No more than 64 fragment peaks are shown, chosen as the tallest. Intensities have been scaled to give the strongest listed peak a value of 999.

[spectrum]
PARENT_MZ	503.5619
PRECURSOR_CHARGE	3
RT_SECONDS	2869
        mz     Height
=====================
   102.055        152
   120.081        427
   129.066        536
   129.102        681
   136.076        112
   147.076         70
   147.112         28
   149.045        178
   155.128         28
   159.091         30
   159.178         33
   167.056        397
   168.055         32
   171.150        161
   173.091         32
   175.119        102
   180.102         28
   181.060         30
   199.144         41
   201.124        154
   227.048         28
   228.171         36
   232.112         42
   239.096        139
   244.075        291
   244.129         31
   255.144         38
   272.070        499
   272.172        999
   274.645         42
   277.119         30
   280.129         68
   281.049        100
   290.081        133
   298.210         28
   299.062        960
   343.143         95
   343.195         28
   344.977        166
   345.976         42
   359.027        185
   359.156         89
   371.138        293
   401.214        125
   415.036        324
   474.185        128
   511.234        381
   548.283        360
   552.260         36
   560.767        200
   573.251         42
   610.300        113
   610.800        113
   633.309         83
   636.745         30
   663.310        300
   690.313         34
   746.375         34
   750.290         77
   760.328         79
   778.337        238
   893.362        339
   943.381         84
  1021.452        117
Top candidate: EC[Carbamidomethyl]VVKDN[Deamidated]DFEPR (near certain)
Precursor error: +1.7 ppm | Backbone bonds with an ion: 11 of 11 | Protein match: Neuroendocrine convertase 1 (PCSK1, P29120) | Organism: Homo sapiens | Precursor neutral mass: 1507.664 Da | Residues whose order the peaks leave open: none
Interpreted peaks: 102.055 = a1, 120.081 = imm(F), 171.150 = internal VV-CO, 175.119 = y1, 199.144 = internal VV, 228.171 = internal VK, 244.129 = internal KD, 255.144 = y2-NH3, 272.070 = b2-H2O, 272.172 = y2, 274.645 = y4²⁺, 277.119 = internal FE, 290.081 = b2, 343.195 = internal VKD, 359.156 = internal KDN[Deamidated], 371.138 = b3-H2O, 401.214 = y3, 474.185 = internal KDN[Deamidated]D, 511.234 = y8²⁺, 548.283 = y4, 552.260 = y9-NH3²⁺, 560.767 = y9²⁺, 610.300 = y10²⁺, 610.800 = y10²⁺ 13C, 663.310 = y5, 690.313 = y11²⁺, 760.328 = y6-H2O, 778.337 = y6, 893.362 = y7, 943.381 = b8-H2O, 1021.452 = y8

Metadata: The material is from Homo sapiens. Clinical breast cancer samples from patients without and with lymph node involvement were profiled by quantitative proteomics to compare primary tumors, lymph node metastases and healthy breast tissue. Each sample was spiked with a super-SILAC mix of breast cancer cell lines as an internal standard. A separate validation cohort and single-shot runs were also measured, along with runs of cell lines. Digested with trypsin. The spectra were recorded with HCD fragmentation.